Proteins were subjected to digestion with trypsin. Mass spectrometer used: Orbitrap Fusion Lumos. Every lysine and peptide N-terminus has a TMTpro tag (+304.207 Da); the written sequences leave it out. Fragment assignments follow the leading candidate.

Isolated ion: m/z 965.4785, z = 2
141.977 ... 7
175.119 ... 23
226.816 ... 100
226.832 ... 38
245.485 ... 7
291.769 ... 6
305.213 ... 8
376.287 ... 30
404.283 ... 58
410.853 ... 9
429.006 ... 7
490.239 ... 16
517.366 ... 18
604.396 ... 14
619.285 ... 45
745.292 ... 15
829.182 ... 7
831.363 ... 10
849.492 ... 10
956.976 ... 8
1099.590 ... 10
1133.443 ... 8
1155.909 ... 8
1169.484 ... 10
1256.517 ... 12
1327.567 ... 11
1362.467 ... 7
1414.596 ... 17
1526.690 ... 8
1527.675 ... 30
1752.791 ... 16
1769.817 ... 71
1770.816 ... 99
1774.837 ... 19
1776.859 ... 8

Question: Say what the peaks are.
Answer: y1 at 175.119, tag ion at 305.213, a1 at 376.287, b1 at 404.283, y3 at 490.239, b2 at 517.366, b3 at 604.396, y4 at 619.285, y6 at 831.363, b6 at 849.492, parent-NH3^2+ at 956.976, b8 at 1099.590, y13 at 1526.690

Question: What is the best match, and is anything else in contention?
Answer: {"VLSASSYSPDEWER": 0.99}

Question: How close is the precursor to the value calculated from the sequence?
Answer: Theoretical m/z 965.4793; mass error -0.8 ppm.

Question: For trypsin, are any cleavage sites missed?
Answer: None.